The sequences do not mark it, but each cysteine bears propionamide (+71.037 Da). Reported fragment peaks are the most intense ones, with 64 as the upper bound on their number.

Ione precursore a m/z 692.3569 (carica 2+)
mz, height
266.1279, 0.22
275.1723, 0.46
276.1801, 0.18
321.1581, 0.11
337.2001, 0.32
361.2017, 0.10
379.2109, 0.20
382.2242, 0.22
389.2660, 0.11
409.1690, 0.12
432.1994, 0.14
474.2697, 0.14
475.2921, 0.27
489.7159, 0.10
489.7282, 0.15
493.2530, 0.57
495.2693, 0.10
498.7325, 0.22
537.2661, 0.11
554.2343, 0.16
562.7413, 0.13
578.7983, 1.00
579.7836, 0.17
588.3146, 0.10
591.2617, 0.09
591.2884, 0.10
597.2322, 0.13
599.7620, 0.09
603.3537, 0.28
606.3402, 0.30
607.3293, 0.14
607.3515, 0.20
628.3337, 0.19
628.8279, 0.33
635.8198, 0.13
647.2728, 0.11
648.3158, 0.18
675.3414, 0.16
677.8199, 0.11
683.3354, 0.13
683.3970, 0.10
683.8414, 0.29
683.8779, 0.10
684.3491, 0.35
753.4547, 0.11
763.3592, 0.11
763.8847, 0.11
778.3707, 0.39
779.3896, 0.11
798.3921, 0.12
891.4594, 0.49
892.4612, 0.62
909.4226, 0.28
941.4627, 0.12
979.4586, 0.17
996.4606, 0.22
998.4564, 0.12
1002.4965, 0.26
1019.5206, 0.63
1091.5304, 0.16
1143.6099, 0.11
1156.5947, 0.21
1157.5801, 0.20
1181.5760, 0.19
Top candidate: GAVHQLCQ[Deamidated]SLAGK - firm, 99%
PTMs: deamidation on Q8
Molecular formula: C58H98N18O19S
Mass error: +1.2 ppm
Taxon: Homo sapiens
Peaks accounted for:
ion	m/z
y3	275.1723
y5	475.2921
y7	778.3707
y8	891.4594
y9	1019.5206
y10	1156.5947
y10^2+	578.7983
y11^2+	628.3337
b5	493.2530
b6	606.3402
b8	909.4226
b9	996.4606
b9^2+	498.7325
y9-17	1002.4965
b6-18	588.3146
b7-17	763.3592
b9-18^2+	489.7282
b10-18	1091.5304
prec-17^2+	683.8414
int(HQ)	266.1279
int(HQL)	379.2109
prec-17^2+ isotope	684.3491

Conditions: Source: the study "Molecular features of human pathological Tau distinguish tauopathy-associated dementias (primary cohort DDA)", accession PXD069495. Taxonomy: Homo sapiens. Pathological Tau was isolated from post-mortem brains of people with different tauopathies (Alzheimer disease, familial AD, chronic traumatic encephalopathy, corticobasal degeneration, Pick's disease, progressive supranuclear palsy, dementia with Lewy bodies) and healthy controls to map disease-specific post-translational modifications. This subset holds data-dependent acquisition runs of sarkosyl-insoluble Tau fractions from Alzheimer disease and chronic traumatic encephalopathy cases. Enzyme used for proteolysis: trypsin. What were the spectra measured on? timsTOF Pro.